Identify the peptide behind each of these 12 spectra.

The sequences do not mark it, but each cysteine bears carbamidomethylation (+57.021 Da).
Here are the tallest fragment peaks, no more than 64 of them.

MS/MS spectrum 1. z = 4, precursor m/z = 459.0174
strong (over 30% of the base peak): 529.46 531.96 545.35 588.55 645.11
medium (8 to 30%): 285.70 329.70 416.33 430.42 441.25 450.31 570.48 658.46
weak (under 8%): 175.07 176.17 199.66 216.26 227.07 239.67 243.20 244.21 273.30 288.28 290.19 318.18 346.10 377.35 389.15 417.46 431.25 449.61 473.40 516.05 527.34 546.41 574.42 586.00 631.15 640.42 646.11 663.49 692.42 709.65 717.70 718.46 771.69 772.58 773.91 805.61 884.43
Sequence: YKLDKDSVILLEQIR
Match probability: 99%
Assigned peaks:
175.07  y1
288.28  y2
416.33  y3
545.35  y4
273.30  y4^2
658.46  y5
329.70  y5^2
531.96  b9^2
588.55  b10^2
645.11  b11^2
430.42  b11^3
709.65  b12^2
640.42  y5-H2O
377.35  a3
417.46  y3 isotope
546.41  y4 isotope

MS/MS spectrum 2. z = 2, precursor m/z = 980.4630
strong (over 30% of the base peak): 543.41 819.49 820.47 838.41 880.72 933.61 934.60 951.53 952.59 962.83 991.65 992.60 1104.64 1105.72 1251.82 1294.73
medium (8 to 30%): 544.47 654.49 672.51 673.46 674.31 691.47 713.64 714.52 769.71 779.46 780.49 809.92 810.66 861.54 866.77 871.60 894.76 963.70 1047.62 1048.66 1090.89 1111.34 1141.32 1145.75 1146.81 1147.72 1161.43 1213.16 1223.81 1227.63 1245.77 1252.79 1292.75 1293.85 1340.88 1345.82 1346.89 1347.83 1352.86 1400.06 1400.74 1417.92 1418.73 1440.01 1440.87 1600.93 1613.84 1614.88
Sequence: SLCCSTFLGDFEPVSIK
Match probability: 99%
Assigned peaks:
543.41  y5
672.51  y6
819.49  y7
934.60  y8
991.65  y9
1104.64  y10
1251.82  y11
1352.86  y12
1440.01  y13
880.72  y15^2
1613.84  b14
654.49  y6-H2O
691.47  b6-H2O
838.41  b7-H2O
951.53  b8-H2O
544.47  y5 isotope
992.60  y9 isotope
1105.72  y10 isotope
1252.79  y11 isotope
1440.87  y13 isotope
1614.88  b14 isotope

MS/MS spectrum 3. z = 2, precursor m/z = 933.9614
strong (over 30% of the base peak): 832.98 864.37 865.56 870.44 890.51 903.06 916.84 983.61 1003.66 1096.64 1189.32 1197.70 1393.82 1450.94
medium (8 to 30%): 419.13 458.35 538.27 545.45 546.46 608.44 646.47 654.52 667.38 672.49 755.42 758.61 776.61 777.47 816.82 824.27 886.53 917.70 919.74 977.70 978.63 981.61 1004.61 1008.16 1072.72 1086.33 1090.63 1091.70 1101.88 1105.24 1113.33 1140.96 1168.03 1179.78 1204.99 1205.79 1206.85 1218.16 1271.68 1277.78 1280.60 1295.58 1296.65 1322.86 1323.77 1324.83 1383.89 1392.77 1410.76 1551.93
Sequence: DAFQEADILSMTSPITK
Match probability: 99%
Assigned peaks:
458.35  y4
545.45  y5
646.47  y6
864.37  y8
977.70  y9
1205.79  y11
890.51  b8
1003.66  b9
1322.86  b12
1392.77  b13-NH3
777.47  y7 or b7
1072.72  y10-H2O or b10-H2O
1090.63  b10 or y10
1004.61  b9 isotope

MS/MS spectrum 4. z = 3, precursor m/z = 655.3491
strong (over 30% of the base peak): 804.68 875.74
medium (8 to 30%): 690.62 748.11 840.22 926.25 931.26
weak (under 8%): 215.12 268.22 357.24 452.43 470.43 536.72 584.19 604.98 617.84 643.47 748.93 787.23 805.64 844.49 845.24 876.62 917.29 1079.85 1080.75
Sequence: ITAALDGDQFEITNVTKK
Match probability: 90%
Assigned peaks:
748.11  y13^2
804.68  y14^2
840.22  y15^2
875.74  y16^2
584.19  y16^3
926.25  y17^2
917.29  y17-H2O^2
690.62  y6 or y12^2

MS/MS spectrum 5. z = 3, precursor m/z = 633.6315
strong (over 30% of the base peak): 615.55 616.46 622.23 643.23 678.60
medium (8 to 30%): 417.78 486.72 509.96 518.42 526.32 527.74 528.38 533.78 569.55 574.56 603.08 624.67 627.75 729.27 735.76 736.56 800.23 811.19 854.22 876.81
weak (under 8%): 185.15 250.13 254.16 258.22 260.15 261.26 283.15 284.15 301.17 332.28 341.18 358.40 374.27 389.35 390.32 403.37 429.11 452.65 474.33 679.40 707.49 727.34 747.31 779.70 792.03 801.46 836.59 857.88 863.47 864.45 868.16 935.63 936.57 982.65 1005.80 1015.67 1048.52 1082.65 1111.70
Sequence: QGDQDAHEAIRPSSTMR
Match probability: 99%
Assigned peaks:
417.78  y7^2
474.33  y8^2
509.96  y9^2
574.56  y10^2
643.23  y11^2
678.60  y12^2
735.76  y13^2
800.23  y14^2
301.17  b3
389.35  y3-H2O
876.81  y16-H2O^2
283.15  b3-H2O
284.15  b3-NH3
627.75  parent-H2O^3

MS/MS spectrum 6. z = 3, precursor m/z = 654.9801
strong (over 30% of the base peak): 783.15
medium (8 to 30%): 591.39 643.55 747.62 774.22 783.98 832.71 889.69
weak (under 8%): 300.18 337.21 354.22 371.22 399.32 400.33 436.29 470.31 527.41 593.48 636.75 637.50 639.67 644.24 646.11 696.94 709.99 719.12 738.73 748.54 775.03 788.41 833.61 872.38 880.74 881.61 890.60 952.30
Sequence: ANNVATDANHSYTSRVDK
Match probability: 90%
Assigned peaks:
639.67  y11^2
696.94  y12^2
747.62  y13^2
783.15  y14^2
832.71  y15^2
889.69  y16^2
593.48  y16^3
300.18  b3
399.32  b4
371.22  a4
774.22  y14-H2O^2 or y14-NH3^2
400.33  b4 isotope

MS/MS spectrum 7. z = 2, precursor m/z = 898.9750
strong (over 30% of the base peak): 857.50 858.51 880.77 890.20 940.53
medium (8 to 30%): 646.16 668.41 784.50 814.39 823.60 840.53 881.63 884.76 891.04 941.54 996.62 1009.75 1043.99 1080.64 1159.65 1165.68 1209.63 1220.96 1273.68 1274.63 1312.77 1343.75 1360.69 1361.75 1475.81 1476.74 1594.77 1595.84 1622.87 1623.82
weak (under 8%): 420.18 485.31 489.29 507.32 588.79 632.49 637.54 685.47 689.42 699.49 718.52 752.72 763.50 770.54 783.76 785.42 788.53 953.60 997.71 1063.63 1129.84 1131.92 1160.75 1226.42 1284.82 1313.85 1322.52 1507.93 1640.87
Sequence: TLFLLEANNLDFASTK
Match probability: 90%
Assigned peaks:
668.41  y6
1009.75  y9
1080.64  y10
1209.63  y11
718.52  y13^2
788.53  b7
1129.84  b10
763.50  y7-H2O
1063.63  y10-NH3
699.49  b6-H2O
770.54  b7-H2O
884.76  b8-H2O
689.42  a6
1622.87  a15
890.20  parent-H2O^2

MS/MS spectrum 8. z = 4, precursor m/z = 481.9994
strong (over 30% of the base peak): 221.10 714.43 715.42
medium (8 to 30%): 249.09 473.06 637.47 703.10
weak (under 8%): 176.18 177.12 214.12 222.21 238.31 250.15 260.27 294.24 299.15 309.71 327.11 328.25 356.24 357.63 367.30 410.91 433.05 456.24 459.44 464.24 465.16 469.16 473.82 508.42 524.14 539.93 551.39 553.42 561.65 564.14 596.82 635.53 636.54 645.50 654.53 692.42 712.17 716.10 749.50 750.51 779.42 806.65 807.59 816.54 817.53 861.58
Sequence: RQAFDDSGDLKPYTIAK
Match probability: 90%
Assigned peaks:
596.82  y11^2
654.53  y12^2
356.24  b3
367.30  b6^2
703.10  y13-H2O^2

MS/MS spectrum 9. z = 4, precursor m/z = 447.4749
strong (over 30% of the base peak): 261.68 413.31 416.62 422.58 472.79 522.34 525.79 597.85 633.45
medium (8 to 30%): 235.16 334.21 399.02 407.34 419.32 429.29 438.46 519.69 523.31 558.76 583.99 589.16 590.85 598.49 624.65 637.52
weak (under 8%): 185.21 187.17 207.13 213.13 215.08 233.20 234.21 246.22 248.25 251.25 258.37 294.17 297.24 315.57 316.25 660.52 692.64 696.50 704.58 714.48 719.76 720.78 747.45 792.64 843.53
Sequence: QQDTKHELDVAPMFK
Match probability: 90%
Assigned peaks:
294.17  y2
213.13  y3^2
522.34  y4
261.68  y4^2
297.24  y5^2
472.79  y12^3
597.85  b10^2
399.02  b10^3
633.45  b11^2
422.58  b11^3
407.34  y3-H2O
589.16  b10-H2O^2 or b10-NH3^2
624.65  b11-H2O^2 or b11-NH3^2
523.31  y4 isotope

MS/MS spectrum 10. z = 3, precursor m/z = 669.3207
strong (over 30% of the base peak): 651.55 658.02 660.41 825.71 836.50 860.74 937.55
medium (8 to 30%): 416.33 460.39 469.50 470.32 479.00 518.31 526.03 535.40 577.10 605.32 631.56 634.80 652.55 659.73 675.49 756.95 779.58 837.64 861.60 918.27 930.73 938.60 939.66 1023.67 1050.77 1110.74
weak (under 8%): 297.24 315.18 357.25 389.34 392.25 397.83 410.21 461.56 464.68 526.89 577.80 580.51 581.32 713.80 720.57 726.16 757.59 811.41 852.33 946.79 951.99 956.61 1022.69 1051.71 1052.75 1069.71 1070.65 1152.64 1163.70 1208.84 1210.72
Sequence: NGNAHNGYQLTGFNENKK
Match probability: 99%
Assigned peaks:
389.34  y3
518.31  y4
779.58  y6
836.50  y7
937.55  y8
469.50  y8^2
1050.77  y9
526.03  y9^2
756.95  y13^2
825.71  y14^2
860.74  y15^2
918.27  y16^2
946.79  y17^2
631.56  y17^3
357.25  b4
956.61  b9
479.00  b9^2
1069.71  b10
535.40  b10^2
930.73  b17^2
811.41  b8-NH3
1152.64  b11-H2O
577.10  b11-H2O^2
605.32  b12-H2O^2
837.64  y7 isotope
938.60  y8 isotope
1051.71  y9 isotope
1070.65  b10 isotope

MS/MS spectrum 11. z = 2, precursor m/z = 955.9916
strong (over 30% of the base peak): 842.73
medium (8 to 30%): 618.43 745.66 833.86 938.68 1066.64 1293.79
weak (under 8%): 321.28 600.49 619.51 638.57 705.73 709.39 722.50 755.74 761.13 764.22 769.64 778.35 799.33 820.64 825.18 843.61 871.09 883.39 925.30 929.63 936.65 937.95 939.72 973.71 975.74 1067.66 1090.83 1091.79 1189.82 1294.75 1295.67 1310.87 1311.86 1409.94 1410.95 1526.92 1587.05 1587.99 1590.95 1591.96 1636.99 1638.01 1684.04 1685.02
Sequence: VQPPHYVDKNDPFVQK
Match probability: 99%
Assigned peaks:
618.43  y5
975.74  y8
1090.83  y9
745.66  y12^2
842.73  y14^2
936.65  b8
1293.79  b11
769.64  b13^2
1636.99  b14
833.86  y14-H2O^2
619.51  y5 isotope
1091.79  y9 isotope
1294.75  b11 isotope
1638.01  b14 isotope

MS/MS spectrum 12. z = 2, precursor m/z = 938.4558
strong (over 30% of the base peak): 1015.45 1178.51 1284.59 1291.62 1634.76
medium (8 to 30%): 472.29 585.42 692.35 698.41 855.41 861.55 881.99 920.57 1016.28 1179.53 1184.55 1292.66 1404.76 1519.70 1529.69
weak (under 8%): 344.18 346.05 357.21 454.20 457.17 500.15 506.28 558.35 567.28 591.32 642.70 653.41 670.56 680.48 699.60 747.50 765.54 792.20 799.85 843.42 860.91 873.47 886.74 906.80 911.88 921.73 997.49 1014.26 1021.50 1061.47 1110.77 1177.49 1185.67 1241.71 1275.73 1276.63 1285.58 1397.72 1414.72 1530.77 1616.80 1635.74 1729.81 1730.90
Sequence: IKDDILYCYTEDSIK
Match probability: 99%
Assigned peaks:
591.32  y5
692.35  y6
855.41  y7
1015.45  y8
1178.51  y9
1291.62  y10
1404.76  y11
1519.70  y12
1634.76  y13
881.99  y14^2
357.21  b3
472.29  b4
585.42  b5
698.41  b6
861.55  b7
1021.50  b8
1184.55  b9
1285.58  b10
1414.72  b11
1529.69  b12
1729.81  b14
997.49  y8-H2O
454.20  b4-H2O
567.28  b5-H2O
680.48  b6-H2O
843.42  b7-H2O
1397.72  b11-NH3
670.56  a6
699.60  b6 isotope
1016.28  y8 isotope
1179.53  y9 isotope
1185.67  b9 isotope
1292.66  y10 isotope
1530.77  b12 isotope
1635.74  y13 isotope
1730.90  b14 isotope

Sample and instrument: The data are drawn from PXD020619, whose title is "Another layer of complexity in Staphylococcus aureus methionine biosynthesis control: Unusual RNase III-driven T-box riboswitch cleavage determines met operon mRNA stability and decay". Species of origin: Staphylococcus aureus subsp. aureus str. Newman. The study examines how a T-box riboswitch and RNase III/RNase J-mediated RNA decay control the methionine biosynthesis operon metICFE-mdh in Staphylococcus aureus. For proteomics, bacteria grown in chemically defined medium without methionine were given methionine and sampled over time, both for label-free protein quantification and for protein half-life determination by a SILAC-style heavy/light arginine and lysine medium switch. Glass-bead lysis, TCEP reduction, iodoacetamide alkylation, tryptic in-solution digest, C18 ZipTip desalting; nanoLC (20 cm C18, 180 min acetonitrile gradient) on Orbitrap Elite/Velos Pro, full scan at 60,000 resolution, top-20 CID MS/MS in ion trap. Proteins were proteolysed with trypsin. Fragment m/z values are accurate only to about 0.5.